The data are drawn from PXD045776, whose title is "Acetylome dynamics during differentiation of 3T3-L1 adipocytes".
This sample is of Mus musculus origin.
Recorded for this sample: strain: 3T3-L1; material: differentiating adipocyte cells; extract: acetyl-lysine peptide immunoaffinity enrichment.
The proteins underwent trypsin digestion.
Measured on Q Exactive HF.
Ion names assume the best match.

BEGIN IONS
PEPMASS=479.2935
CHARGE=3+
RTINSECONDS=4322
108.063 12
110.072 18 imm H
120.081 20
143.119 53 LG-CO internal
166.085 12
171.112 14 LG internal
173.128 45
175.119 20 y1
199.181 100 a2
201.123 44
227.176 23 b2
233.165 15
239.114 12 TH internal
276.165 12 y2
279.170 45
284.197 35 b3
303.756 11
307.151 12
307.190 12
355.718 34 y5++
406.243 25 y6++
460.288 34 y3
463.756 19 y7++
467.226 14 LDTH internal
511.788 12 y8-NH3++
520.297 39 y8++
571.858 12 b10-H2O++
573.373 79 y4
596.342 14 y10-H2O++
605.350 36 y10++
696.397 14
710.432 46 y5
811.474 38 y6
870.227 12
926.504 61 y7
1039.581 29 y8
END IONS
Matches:
1. ILGLLDTHLK(+56.03)TR 0.90
Modified residues: propionylation on K10
Chemical formula: C65H114N18O18
Calculated mass: 1434.8558 Da
Error: +2.0 ppm
Explained intensity: 75%
Backbone bonds with an ion: 10 of 11
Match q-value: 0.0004
Species: Mus musculus
Residues the ladder does not order: none